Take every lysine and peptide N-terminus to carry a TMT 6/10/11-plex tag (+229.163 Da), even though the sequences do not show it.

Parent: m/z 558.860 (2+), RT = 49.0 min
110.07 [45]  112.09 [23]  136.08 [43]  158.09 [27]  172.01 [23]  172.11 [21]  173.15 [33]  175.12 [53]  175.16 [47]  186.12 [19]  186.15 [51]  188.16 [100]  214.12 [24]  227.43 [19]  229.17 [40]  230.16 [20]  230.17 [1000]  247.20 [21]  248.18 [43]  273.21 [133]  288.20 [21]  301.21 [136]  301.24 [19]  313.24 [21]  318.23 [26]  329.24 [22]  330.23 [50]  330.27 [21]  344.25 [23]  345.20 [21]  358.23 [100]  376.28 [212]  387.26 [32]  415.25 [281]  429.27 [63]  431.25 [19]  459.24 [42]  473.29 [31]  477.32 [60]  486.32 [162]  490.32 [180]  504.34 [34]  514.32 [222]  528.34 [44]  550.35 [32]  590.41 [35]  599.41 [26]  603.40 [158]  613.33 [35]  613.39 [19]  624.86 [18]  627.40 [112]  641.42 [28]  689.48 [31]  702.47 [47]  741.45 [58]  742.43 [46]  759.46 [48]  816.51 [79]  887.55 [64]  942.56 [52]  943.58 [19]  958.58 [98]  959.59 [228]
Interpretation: AGGVLNK, probability 0.99
Modifications: only the fixed ones
Formula: C44[13C]8H91N11[15N]2O13
Monoisotopic mass: 1115.7068 Da
Matched intensity: 63%
Protein match: Neuronal tyrosine-phosphorylated phosphoinositide-3-kinase adapter 1 (NYAP1, Q6ZVC0)
Protein's organism: Homo sapiens
Precursor neutral mass: 1115.705 Da
Explained peaks:
214.12 GGV internal
230.17 cleaved tag
273.21 a1
301.21 b1
330.23 a2
358.23 b2
376.28 y1
387.26 a3
415.25 b3
473.29 y2-NH3
486.32 a4
490.32 y2
514.32 b4
550.35 precursor-NH3++
599.41 a5
603.40 y3
627.40 b5
702.47 y4
741.45 b6
816.51 y6

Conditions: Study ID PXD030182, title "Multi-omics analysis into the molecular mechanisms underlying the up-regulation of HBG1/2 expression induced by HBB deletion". Biological source: Homo sapiens. Recorded for this sample: strain: HUDEP2; material: cells; mixed conditions: wild type and HBB knockout. Proteins were cut into peptides with trypsin. The instrument in this experiment was LTQ Orbitrap; ions were fragmented by HCD.